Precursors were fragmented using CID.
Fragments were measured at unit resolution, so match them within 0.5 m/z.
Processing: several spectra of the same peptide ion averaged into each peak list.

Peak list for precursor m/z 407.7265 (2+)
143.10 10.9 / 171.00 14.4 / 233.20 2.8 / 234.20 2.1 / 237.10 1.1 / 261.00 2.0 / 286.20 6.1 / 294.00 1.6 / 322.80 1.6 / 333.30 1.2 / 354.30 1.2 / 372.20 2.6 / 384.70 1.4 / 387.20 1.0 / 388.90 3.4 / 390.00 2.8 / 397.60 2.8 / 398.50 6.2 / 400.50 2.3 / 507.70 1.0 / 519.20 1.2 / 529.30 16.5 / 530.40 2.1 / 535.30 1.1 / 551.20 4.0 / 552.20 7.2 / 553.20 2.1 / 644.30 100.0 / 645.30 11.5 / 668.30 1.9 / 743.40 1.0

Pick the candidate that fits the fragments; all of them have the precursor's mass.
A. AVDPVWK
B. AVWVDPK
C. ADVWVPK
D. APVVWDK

Answer A: AVDPVWK. Matches among the b and y ions: 9 for A, 6 for B, 5 for C and 4 for D.

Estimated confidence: very high
Peaks accounted for: 143.10 a2; 171.00 b2; 286.20 b3; 372.20 y6(2+); 529.30 y4; 530.40 y4 isotope; 644.30 y5; 645.30 y5 isotope; 668.30 b6